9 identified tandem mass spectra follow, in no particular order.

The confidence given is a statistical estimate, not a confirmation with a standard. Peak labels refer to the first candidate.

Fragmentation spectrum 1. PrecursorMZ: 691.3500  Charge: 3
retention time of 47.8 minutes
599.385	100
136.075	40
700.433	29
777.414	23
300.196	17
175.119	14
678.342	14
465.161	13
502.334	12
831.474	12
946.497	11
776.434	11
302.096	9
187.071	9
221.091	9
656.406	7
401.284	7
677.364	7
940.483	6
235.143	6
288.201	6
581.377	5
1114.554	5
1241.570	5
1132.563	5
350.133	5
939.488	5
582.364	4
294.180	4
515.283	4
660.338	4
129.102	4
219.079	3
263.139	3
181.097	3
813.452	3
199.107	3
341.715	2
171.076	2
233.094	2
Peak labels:
immonium Y	136.075
y1	175.119
internal-TP-18	181.097
internal-GE	187.071
internal-TP	199.107
internal-YG	221.091
internal-MT	233.094
internal-YV-28	235.143
internal-YV	263.139
y2	288.201
y5^2	300.196
internal-GED	302.096
y6-18^2	341.715
internal-YGE	350.133
y3	401.284
internal-YGED	465.161
y4	502.334
b5	515.283
y5-18	581.377
y5-17	582.364
y5	599.385
b6-18	660.338
b6	678.342
y6	700.433
b7	777.414
y7	831.474
b8	940.483
y8	946.497
y10-18	1114.554
y10	1132.563
b11	1241.570
Potential peptides:
  KGN[Deamidated]TLYVYGEDMTPTLLR (99%)
Theoretical neutral mass: 2071.0296 Da | Bonds covered: 12 of 17 | Observed mass: 2071.028 Da | Stretches of unproven order: K1-L5, G9-E10

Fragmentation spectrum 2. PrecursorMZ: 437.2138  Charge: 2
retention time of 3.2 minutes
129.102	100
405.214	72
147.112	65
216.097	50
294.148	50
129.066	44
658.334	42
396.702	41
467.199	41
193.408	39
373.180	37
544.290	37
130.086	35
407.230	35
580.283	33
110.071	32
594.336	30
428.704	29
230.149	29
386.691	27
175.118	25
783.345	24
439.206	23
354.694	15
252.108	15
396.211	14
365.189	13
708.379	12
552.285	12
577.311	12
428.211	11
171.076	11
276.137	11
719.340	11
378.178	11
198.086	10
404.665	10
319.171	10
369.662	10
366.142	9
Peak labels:
immonium H	110.071
y1-18	129.102
y1-17	130.086
y1	147.112
b2-18	198.086
b2	216.097
y2-64	230.149
internal-NH	252.108
y2-18	276.137
y2	294.148
y6-64^2	354.694
internal-NHI	365.189
y6-17^2	378.178
y6^2	386.691
p-64^2	405.214
y3	407.230
p-18^2	428.211
p-17^2	428.704
a4	439.206
b4	467.199
y4	544.290
a5	552.285
b5	580.283
y5-64	594.336
y5	658.334
y6-64	708.379
Potential peptides:
  TNNHIM[Oxidation]K (99%)
Theoretical neutral mass: 872.4174 Da | Bonds covered: 6 of 6 | Observed mass: 872.413 Da | Stretches of unproven order: none

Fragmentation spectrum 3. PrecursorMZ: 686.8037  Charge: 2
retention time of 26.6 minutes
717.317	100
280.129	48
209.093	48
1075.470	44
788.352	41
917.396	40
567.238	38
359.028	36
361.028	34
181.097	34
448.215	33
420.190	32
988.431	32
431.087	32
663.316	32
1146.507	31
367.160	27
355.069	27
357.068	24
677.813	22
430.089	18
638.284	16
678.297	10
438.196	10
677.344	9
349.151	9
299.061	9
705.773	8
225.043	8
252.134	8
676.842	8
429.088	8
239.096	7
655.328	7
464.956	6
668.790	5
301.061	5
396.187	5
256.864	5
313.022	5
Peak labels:
b2-18	209.093
b3-18	280.129
b4-18	367.160
b5-18	438.196
y4	448.215
b6-18	567.238
b7-18	638.284
p-17^2	678.297
y7	717.317
y8	788.352
y9	917.396
y10	988.431
y11	1075.470
y12	1146.507
Potential peptides:
  [Acetyl]-SPASAEAPGDSGER (99%)
Theoretical neutral mass: 1371.5903 Da | Bonds covered: 7 of 13 | Observed mass: 1371.593 Da | Stretches of unproven order: S1-P2, P8-D10, S11-R14

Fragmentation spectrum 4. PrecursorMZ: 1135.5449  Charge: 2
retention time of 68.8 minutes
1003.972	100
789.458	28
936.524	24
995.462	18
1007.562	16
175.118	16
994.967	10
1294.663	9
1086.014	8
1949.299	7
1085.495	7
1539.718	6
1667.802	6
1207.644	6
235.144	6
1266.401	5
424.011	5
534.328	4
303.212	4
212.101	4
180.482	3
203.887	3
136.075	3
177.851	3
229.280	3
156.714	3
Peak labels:
immonium Y	136.075
y1	175.118
internal-PN	212.101
a2	235.144
y2	303.212
y6	789.458
y7	936.524
y18-18^2	994.967
y18-17^2	995.462
y18^2	1003.972
y8	1007.562
y19^2	1085.495
y10	1207.644
y11	1294.663
Potential peptides:
  VYPNGAEDESAEAFPLEFKR isolated at M+1 (90%)
Theoretical neutral mass: 2268.0699 Da | Bonds covered: 9 of 19 | Observed mass: 2269.075 Da (M+1 peak) | Stretches of unproven order: P3-E9, A11-E12, P15-F18

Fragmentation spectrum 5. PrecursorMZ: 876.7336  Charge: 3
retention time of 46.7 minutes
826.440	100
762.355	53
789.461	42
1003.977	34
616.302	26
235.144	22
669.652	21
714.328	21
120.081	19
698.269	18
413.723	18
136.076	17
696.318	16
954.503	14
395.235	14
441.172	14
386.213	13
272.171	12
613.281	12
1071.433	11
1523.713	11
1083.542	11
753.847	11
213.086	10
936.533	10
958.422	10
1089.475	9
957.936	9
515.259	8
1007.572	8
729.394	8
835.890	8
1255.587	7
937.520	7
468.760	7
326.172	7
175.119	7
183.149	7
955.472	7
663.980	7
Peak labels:
immonium F	120.081
y1	175.119
b2	213.086
y2	272.171
b3	326.172
y3	386.213
y7^2	413.723
internal-PGNGD	441.172
y4	515.259
b6	613.281
y5	616.302
b7-18	696.318
b7	714.328
y6	729.394
y14-17^2	753.847
y14^2	762.355
y7	826.440
y15^2	835.890
y8	954.503
y17^2	957.936
b9	958.422
y9	1083.542
y11	1255.587
y14	1523.713
Potential peptides:
  PDLSAETPM[Oxidation]FPGNGDEQPLTENPR (99%)
Theoretical neutral mass: 2627.1810 Da | Bonds covered: 16 of 23 | Observed mass: 2627.179 Da | Stretches of unproven order: P1-D2, S4-E6, P8-M9, P11-N13, G14-D15

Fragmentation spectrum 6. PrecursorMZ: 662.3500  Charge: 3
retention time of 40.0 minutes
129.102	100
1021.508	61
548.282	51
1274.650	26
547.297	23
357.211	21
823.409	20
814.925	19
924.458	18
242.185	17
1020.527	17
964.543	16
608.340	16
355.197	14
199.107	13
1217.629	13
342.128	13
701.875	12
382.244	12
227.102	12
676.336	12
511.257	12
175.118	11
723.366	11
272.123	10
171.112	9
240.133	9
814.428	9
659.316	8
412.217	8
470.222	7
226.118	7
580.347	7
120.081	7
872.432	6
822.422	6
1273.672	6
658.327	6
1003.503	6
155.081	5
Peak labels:
immonium F	120.081
internal-GP	155.081
internal-PT-28	171.112
y1	175.118
internal-PT	199.107
y3^2	226.118
internal-PE	227.102
b2	242.185
internal-DPE	342.128
internal-PEK	355.197
b3	357.211
internal-KGPV	382.244
internal-PEKG	412.217
internal-KDPE	470.222
y8^2	511.257
y4	548.282
internal-PEKGPV	608.340
y5-17	659.316
y5	676.336
y12^2	701.875
y14^2	814.925
y6	823.409
y15^2	872.432
y7	924.458
b9	964.543
y8-18	1003.503
y8	1021.508
y10	1217.629
y11	1274.650
Potential peptides:
  LKDPEKGPVPTFQPFQ[Deamidated]R (90%)
  LKDPEKGPVPTFQ[Deamidated]PFQR (5%)
Theoretical neutral mass: 1984.0418 Da | Bonds covered: 12 of 16 | Observed mass: 1984.028 Da | Stretches of unproven order: L1-K2, P4-E5, P8-V9, F15-Q16

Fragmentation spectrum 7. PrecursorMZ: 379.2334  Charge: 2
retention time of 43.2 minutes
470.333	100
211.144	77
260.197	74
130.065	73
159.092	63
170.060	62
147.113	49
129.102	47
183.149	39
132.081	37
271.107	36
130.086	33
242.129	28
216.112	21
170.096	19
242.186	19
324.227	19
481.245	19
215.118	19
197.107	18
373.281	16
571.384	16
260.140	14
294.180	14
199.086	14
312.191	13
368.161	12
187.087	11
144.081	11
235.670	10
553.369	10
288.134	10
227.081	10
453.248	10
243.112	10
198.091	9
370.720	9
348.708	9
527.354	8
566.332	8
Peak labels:
y1-18	129.102
y1-17	130.086
y1	147.113
immonium W	159.092
y4^2	235.670
y2-18	242.186
a2	260.140
y2	260.197
b2	288.134
internal-TPI-18	294.180
internal-TPI	312.191
internal-PII	324.227
p-17^2	370.720
y3	373.281
y4	470.333
y5-18	553.369
y5	571.384
Potential peptides:
  WTPIIK (99%)
Theoretical neutral mass: 756.4534 Da | Bonds covered: 5 of 5 | Observed mass: 756.452 Da | Stretches of unproven order: none

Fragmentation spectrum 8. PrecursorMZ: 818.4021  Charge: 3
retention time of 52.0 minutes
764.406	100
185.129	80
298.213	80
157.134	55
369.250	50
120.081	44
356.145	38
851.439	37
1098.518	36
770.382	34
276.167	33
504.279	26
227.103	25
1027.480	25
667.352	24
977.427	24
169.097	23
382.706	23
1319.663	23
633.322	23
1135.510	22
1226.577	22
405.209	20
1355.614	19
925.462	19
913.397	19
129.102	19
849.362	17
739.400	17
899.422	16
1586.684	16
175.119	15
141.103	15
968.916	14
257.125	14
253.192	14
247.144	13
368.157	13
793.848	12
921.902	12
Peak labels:
a2	157.134
y1	175.119
b2	185.129
internal-QQ	257.125
y2	276.167
b3	298.213
b4	369.250
y3	405.209
y4	504.279
y5	633.322
y6	770.382
y13^2	793.848
y14-17^2	849.362
y7	899.422
y15-17^2	913.397
y15^2	921.902
y16-17^2	977.427
y8	1027.480
y9	1098.518
y10	1226.577
y11	1355.614
y13	1586.684
Potential peptides:
  ALLALQQQC[Carbamidomethyl]AEQAQEHEVETR isolated at M+1 (90%)
Theoretical neutral mass: 2451.1812 Da | Bonds covered: 16 of 20 | Observed mass: 2452.184 Da (M+1 peak) | Stretches of unproven order: A1-L2, L5-Q6, C9-A10

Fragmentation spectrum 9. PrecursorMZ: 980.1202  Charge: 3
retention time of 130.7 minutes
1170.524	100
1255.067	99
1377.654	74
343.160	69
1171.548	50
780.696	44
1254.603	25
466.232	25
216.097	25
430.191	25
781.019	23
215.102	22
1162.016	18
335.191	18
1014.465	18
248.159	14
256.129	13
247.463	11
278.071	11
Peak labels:
b2	215.102
internal-QS	216.097
y2	248.159
internal-SPA	256.129
y3	335.191
b3	343.160
b4	430.191
y4	466.232
y21-17^2	1162.016
y21^2	1170.524
y12	1377.654
Potential peptides:
  DVQSPAPSENPDVSHPEEESNIIMSTK isolated at M+1 (90%)
Theoretical neutral mass: 2936.3346 Da | Bonds covered: 8 of 26 | Observed mass: 2937.339 Da (M+1 peak) | Stretches of unproven order: D1-V2, P5-A6, P7-H15, P16-I23, T26-K27

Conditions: The biological material was derived from Homo sapiens. Enzyme used for proteolysis: trypsin. Precursor fragmentation: HCD.